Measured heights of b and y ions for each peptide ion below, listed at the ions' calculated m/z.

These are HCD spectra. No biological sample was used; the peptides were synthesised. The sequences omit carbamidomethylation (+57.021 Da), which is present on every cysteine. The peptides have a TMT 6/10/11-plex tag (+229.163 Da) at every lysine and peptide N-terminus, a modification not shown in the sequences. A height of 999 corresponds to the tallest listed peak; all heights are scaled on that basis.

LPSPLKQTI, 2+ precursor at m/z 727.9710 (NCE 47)
132.102 / 30 (y1)
233.150 / 30 (y2)
343.254 / 999 (b1)
440.307 / 70 (b2)
527.339 / 140 (b3)
547.871 / 20 (b6^2)
718.466 / 190 (y4)
737.476 / 40 (b5)
831.550 / 30 (y5)
928.603 / 150 (y6)
1015.635 / 40 (y7)
1112.688 / 90 (y8)

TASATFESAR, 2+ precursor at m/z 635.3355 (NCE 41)
175.119 / 999 (y1)
246.156 / 130 (y2)
331.218 / 350 (b1)
333.188 / 679 (y3)
402.255 / 270 (b2)
462.231 / 60 (y4)
489.287 / 370 (b3)
560.324 / 480 (b4)
609.299 / 130 (y5)
661.372 / 929 (b5)
710.347 / 140 (y6)
781.384 / 140 (y7)
808.440 / 350 (b6)
868.416 / 290 (y8)
937.483 / 330 (b7)
939.453 / 380 (y9)
1024.515 / 150 (b8)

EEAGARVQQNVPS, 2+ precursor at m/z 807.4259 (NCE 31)
203.103 / 280 (y2)
302.171 / 30 (y3)
359.213 / 60 (b1)
488.255 / 60 (b2)
535.793 / 20 (b8^2)
559.292 / 20 (b3)
599.823 / 30 (b9^2)
656.844 / 380 (b10^2)
687.351 / 10 (b5)
706.378 / 999 (b11^2)
754.905 / 60 (b12^2)
1055.559 / 10 (y10)
1126.596 / 20 (y11)
1411.749 / 10 (b11)

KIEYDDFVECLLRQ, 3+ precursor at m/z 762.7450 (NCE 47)
147.076 / 90 (y1)
294.218 / 210 (b1^2)
303.178 / 80 (y2)
350.760 / 90 (b2^2)
415.281 / 240 (b3^2)
416.262 / 50 (y3)
496.813 / 30 (b4^2)
529.346 / 50 (y4)
554.326 / 240 (b5^2)
587.428 / 120 (b1)
611.840 / 999 (b6^2)
685.374 / 190 (b7^2)
689.376 / 90 (y5)
700.512 / 20 (b2)
734.908 / 30 (b8^2)
799.429 / 20 (b9^2)
818.419 / 60 (y6)
829.555 / 20 (b3)
917.487 / 40 (y7)
1064.556 / 110 (y8)
1107.645 / 20 (b5)
1179.583 / 30 (y9)
1222.672 / 60 (b6)
1369.740 / 10 (b7)

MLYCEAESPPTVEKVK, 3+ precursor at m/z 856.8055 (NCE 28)
361.211 / 139 (b1)
376.276 / 139 (y1)
416.805 / 139 (y3^2)
474.295 / 163 (b2)
475.344 / 46 (y2)
481.326 / 46 (y4^2)
530.860 / 46 (y5^2)
629.910 / 46 (y7^2)
637.358 / 139 (b3)
678.437 / 999 (y8^2)
721.953 / 372 (y9^2)
786.474 / 93 (y10^2)
797.389 / 70 (b4)
821.993 / 163 (y11^2)
832.602 / 46 (y3)
886.514 / 70 (y12^2)
926.431 / 116 (b5)
961.645 / 70 (y4)
966.529 / 116 (y13^2)
997.468 / 70 (b6)
1048.061 / 139 (y14^2)
1097.070 / 70 (b15^2)
1104.603 / 70 (y15^2)
1126.511 / 139 (b7)
1213.543 / 209 (b8)
1258.813 / 93 (y7)
1355.866 / 70 (y8)

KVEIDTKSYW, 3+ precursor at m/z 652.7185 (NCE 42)
205.097 / 280 (y1)
294.218 / 579 (b1^2)
343.752 / 280 (b2^2)
368.160 / 90 (y2)
408.273 / 999 (b3^2)
464.815 / 100 (b4^2)
522.329 / 719 (b5^2)
572.853 / 80 (b6^2)
587.428 / 270 (b1)
686.497 / 90 (b2)
812.450 / 80 (y4)
815.539 / 200 (b3)
913.498 / 190 (y5)
928.623 / 50 (b4)
1028.525 / 70 (y6)
1043.650 / 180 (b5)
1141.609 / 50 (y7)
1144.698 / 60 (b6)
1270.652 / 30 (y8)
1369.720 / 30 (y9)